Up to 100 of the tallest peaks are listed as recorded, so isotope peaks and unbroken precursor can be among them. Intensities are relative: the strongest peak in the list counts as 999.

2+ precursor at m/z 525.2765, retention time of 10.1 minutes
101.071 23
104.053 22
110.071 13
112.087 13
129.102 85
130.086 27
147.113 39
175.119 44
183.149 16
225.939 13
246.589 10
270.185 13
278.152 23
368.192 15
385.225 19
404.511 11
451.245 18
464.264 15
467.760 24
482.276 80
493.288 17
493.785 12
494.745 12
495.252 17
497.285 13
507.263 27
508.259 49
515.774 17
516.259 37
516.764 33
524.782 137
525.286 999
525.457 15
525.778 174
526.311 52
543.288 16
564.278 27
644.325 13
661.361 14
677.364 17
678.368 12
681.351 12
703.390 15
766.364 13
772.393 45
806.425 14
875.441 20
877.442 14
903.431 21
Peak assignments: 147.113 y1 +K, 278.152 y2 +M, 507.263 y4 +TQ, 564.278 y5 +G, 677.364 y6 +L, 467.760 y8^2+ +RT, 543.288 b5, 772.393 b7 +TQ, 903.431 b8 +M, 129.102 y1-18, 130.086 y1-17, 875.441 a8, 101.071 imm Q, 104.053 imm M, 112.087 imm R-17, 678.368 y6 M+1
Call: DRTLGTQMK
Confidence: very high
Elemental formula: C42H76N14O15S; Theoretical neutral mass: 1048.5335 Da; Cleavages seen: 6 of 8; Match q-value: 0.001; Specificity: one end was not made by the enzyme; Order taken from the database: R2-T3, T6-Q7

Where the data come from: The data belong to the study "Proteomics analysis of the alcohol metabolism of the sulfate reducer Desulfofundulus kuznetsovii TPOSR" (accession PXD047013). The sample is from Desulfofundulus sp. TPOSR. Experimental condition: strain: TPOSR (DSM 110707); genome: GCF_011393055.1; material: cells; treatment: lactate (20 mM) as electron donor; time: mid-exponential phase. enzyme=trypsin. Recorded with HCD fragmentation (instrument: Orbitrap Exploris 480).